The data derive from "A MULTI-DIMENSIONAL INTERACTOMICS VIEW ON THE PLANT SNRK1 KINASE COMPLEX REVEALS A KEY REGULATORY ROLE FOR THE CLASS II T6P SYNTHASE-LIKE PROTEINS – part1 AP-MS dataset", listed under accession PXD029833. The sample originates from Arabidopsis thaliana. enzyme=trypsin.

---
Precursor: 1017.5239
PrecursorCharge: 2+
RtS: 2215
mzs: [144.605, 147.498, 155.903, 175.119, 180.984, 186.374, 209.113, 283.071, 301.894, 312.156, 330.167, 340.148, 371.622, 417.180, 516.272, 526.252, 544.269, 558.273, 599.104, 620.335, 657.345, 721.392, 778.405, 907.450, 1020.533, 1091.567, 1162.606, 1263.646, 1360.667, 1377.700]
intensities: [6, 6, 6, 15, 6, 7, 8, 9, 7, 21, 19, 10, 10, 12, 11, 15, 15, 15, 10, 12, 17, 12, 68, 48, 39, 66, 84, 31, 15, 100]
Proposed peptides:
- LSELDVNTAALEGTSSTVAR | confident
Mods: none; Formula: C84H144N24O34; Theoretical neutral mass: 2033.0277 Da; Precursor mass error: +2.7 ppm; Backbone bonds with an ion: 12 of 19; Source protein: DNA-directed RNA polymerase I subunit rpa49 (AN1_LOCUS12753, A0A654F700); Species: Arabidopsis thaliana; Observed mass: 2033.033 Da
Peak assignments:
175.119 → y1 +R
620.335 → y6
721.392 → y7 +T
778.405 → y8 +G
907.450 → y9 +E
1020.533 → y10 +L
1091.567 → y11 +A
1162.606 → y12 +A
1263.646 → y13 +T
1377.700 → y14 +N
330.167 → b3 +LSE
558.273 → b5 +LD
657.345 → b6 +V
516.272 → y5-NH3
1360.667 → y14-NH3
312.156 → b3-H2O